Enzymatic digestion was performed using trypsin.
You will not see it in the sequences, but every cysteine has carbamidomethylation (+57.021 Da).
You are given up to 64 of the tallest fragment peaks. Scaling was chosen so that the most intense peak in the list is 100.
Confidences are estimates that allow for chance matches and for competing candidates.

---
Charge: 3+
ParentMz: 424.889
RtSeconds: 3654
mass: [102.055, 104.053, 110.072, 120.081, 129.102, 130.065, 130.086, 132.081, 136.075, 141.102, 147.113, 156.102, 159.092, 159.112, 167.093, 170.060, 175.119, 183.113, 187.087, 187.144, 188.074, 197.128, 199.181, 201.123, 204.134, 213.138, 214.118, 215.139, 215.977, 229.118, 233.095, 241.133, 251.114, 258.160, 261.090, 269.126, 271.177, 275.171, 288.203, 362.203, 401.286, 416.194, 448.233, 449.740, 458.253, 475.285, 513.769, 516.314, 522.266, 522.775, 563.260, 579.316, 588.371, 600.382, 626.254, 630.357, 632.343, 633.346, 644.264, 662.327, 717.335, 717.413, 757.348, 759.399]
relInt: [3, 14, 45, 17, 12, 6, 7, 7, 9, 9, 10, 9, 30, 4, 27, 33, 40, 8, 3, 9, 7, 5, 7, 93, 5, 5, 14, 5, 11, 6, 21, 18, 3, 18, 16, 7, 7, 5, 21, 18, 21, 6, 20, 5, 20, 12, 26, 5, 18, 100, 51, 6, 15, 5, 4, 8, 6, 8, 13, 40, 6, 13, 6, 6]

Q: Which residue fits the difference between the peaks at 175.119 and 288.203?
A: Difference 113.084, in line with leucine or isoleucine (L/I) (residue mass 113.084).

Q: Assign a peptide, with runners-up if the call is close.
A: DLEREGGDILR, 0.99

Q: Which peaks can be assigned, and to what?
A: 175.119 is y1 | 288.203 is y2 | 401.286 is y3 | 516.314 is y4 | 630.357 is y6 | 759.399 is y7 | 458.253 is y8²⁺ | 522.775 is y9²⁺ | 579.316 is y10²⁺ | 229.118 is b2 | 757.348 is b7 | 271.177 is y2-NH3 | 449.740 is y8-NH3²⁺ | 513.769 is y9-H2O²⁺ | 201.123 is a2 | 102.055 is imm. E

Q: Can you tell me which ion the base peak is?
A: That peak, m/z 522.775, is y9²⁺: the last 9 residues (EREGGDILR), charge 2+.